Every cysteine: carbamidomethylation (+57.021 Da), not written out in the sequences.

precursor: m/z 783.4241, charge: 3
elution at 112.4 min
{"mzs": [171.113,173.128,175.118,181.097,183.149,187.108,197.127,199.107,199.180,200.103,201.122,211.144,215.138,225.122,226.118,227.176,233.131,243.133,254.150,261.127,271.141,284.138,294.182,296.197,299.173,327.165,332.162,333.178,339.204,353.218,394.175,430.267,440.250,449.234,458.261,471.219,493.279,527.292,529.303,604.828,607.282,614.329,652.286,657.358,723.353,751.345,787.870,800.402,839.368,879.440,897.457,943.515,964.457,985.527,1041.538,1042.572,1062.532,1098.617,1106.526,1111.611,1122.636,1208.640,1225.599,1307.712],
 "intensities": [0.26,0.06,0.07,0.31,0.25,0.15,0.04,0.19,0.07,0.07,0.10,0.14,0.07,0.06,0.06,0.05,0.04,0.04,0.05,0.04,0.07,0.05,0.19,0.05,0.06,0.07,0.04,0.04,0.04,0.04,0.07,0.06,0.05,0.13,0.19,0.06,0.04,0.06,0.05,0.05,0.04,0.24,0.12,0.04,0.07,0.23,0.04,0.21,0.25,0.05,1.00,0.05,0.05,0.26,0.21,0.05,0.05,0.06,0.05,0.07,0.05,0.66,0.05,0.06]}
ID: IGSSLIAQAAEVPTLPWSGSHVK
Chance of being right: 0.90
Calculated monoisotopic mass: 2347.2536 Da; Bond coverage: 9 of 22; Precursor neutral mass: 2347.250 Da; Order not shown by the fragments: I1-G2, S3-L5, I6-E11, T14-L15, G19-K23
Fragment ions: [(171.113, "b2"), (173.128, "internal-SL-CO"), (181.097, "internal-PT-H2O"), (183.149, "internal-LP-CO"), (197.127, "internal-VP"), (199.107, "internal-PT"), (199.180, "internal-LI-CO"), (200.103, "internal-AQ"), (201.122, "internal-SL"), (211.144, "internal-LP"), (215.138, "internal-TL"), (227.176, "internal-LI"), (271.141, "internal-AQA"), (284.138, "internal-PW"), (327.165, "b4-H2O"), (430.267, "a5"), (440.250, "b5-H2O"), (449.234, "y8 2+"), (458.261, "b5"), (527.292, "y5"), (604.828, "y11 2+"), (614.329, "y6"), (652.286, "internal-PWSGSH"), (800.402, "y7"), (879.440, "y8-H2O"), (897.457, "y8"), (1041.538, "b11"), (1111.611, "y10"), (1122.636, "b12-H2O"), (1208.640, "y11"), (1307.712, "y12")]

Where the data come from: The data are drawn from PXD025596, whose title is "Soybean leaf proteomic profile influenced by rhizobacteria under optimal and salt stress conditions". Species: Glycine max. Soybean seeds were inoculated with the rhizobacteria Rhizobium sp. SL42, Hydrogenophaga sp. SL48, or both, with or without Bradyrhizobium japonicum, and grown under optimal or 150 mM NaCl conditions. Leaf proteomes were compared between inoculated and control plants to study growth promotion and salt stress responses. Sample details: material: leaf; setting: growth chamber, vermiculite; time: 28 days after planting. For digestion, trypsin was used. Measured on Q Exactive HF.